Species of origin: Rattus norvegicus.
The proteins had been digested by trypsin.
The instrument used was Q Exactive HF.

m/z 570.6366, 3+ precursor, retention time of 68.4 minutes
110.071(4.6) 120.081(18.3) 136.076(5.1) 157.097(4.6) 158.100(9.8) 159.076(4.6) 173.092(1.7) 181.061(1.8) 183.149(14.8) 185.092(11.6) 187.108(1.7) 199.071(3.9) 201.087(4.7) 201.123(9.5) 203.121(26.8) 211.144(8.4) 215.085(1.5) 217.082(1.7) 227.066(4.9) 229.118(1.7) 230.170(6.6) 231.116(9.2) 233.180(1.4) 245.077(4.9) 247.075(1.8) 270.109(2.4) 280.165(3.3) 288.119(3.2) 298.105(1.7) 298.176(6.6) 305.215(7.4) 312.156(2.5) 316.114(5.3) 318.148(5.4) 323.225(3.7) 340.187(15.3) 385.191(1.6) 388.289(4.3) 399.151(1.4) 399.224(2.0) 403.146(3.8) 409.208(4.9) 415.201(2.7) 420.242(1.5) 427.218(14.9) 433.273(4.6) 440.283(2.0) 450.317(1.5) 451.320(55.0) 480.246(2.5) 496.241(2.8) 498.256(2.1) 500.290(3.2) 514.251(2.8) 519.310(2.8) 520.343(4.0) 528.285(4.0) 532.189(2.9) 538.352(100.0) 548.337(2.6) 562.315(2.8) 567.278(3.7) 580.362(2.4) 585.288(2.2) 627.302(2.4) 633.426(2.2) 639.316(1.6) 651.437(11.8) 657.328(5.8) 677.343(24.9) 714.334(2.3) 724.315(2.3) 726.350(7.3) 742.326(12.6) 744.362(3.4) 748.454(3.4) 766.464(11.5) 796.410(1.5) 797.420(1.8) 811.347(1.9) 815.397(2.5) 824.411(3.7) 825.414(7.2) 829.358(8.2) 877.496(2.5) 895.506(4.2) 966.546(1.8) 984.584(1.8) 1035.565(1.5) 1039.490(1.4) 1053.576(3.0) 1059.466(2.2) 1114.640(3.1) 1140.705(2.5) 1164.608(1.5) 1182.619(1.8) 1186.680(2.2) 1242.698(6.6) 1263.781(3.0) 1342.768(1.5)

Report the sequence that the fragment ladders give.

The precursor ion (m/z 570.6366, charge 3+) has a neutral mass of 1708.888 Da.

We read the y series from the C-terminus, starting from water plus a proton (19.018):
y1 451.320: +432.302 = K(+304.21)
y2 538.352: +87.032 = S
y3 651.437: +113.085 = L/I
y4 766.464: +115.027 = D
y5 895.506: +129.042 = E
y6 966.546: +71.040 = A
y7 1053.576: +87.030 = S
y8 1182.619: +129.043 = E
Beyond the last y ion, up to the whole peptide (MH+): 527.28 = a gap that this step does not resolve

b-ion ladder, read starting at the N-terminus, from a single proton (1.007):
b2 231.116: +230.109 = a gap that fits E + T, or M + V (order open)
b3 318.148: +87.032 = S
b4 415.201: +97.053 = P
b5 528.285: +113.084 = L/I
b6 657.328: +129.043 = E
b7 744.362: +87.034 = S
b8 815.397: +71.035 = A
b10 1059.466: +244.069 = a gap that fits D + E, or M(+15.99) + P (order open)
From the last b ion to the whole peptide (MH+, less water): 632.42 = a gap that this step does not resolve

Putting the steps together: [230.109]SPLESAEDLSK(+304.21). This is not a full sequence. L is written for L/I.

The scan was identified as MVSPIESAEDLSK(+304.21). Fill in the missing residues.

MV weighs 230.109, for the gap of 230.109.
Peptide mass: 1708.888 Da (calculated).

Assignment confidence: secure
Interpreted peaks: y1 at 451.320, y2 at 538.352, y3 at 651.437, y4 at 766.464, y5 at 895.506, y6 at 966.546, y7 at 1053.576, y8 at 1182.619, b2 at 231.116, b3 at 318.148, b4 at 415.201, b5 at 528.285, b6 at 657.328, b7 at 744.362, b8 at 815.397, b10 at 1059.466, y2-H2O at 520.343, y3-H2O at 633.426, y4-H2O at 748.454, y5-H2O at 877.496, y7-H2O at 1035.565, y8-H2O at 1164.608, b6-H2O at 639.316, b7-H2O at 726.350, a2 at 203.121, a5 at 500.290, int. SP-CO at 157.097, int. SA at 159.076, int. AE-CO at 173.092, int. PI-CO at 183.149, int. SP at 185.092, int. VS at 187.108, int. ES-H2O at 199.071, int. AE at 201.087, int. LS at 201.123, int. PI at 211.144, int. ES at 217.082, int. ED-H2O at 227.066, int. DL at 229.118, int. ED at 245.077, int. ESA-H2O at 270.109, int. SPI-H2O at 280.165, int. ESA at 288.119, int. AED-H2O at 298.105, int. SPI at 298.176, int. AED at 316.114, int. PIE at 340.187, int. SAED at 403.146, int. SPIE at 427.218, int. PIESA at 498.256, int. PIESAE at 627.302, tag ion at 305.215